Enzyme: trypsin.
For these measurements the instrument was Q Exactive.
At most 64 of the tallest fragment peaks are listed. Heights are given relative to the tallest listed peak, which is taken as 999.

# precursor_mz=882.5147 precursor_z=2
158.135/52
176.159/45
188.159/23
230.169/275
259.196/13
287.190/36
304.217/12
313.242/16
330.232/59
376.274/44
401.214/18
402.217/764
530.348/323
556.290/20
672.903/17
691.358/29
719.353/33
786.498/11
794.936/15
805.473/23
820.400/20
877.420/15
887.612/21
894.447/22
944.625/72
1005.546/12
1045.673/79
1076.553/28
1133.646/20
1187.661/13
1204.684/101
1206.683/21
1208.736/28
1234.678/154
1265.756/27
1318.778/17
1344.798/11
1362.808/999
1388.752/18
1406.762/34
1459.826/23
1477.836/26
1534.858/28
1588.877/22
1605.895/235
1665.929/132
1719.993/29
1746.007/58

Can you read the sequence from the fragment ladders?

Taking the precursor at m/z 882.5147 with its charge of 2+, we get a neutral mass of 1763.015 Da.

y series (read from the C-terminus; start 19.018, water plus a proton):
y1 376.274: +357.256 = K(+229.16)
y3 530.348: +154.074 = a gap that could be G + P
y4 887.612: +357.264 = K(+229.16)
y5 944.625: +57.013 = G
y6 1045.673: +101.048 = T
y7 1208.736: +163.063 = Y
y8 1265.756: +57.020 = G
y9 1362.808: +97.052 = P
y10 1477.836: +115.028 = D
From the end of the y ladder to the whole peptide (MH+): 286.19 = G with the terminal +229.16

b ladder, read from the N-terminal end, beginning with a proton (1.007):
b1 287.190: +286.183 = G with the terminal +229.16
b2 402.217: +115.027 = D
b4 556.290: +154.073 = a gap that could be G + P
b5 719.353: +163.063 = Y
b6 820.400: +101.047 = T
b7 877.420: +57.020 = G
b8 1234.678: +357.258 = K(+229.16)
b10 1388.752: +154.074 = a gap that could be G + P
Last b ion to whole peptide (MH+, less water): 357.26 = K(+229.16)

Putting the steps together: [TMT6plex]-GDPGYTGK[TMT6plex][gap 154.074]K[TMT6plex]. This is not a full sequence.

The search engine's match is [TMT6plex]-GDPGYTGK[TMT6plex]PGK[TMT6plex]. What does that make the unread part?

PG accounts for the 154.074 gap (calc. 154.074).
Peptide mass: 1763.019 Da (calculated).

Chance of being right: 0.99
Annotation: 230.169: tag ion, 259.196: a1, 287.190: b1, 376.274: y1, 402.217: b2, 530.348: y3, 556.290: b4, 672.903: y9-H2O²⁺, 691.358: a5, 719.353: b5, 820.400: b6, 877.420: b7, 887.612: y4, 944.625: y5, 1045.673: y6, 1206.683: a8, 1208.736: y7, 1234.678: b8, 1265.756: y8, 1344.798: y9-H2O, 1362.808: y9, 1388.752: b10, 1459.826: y10-H2O, 1477.836: y10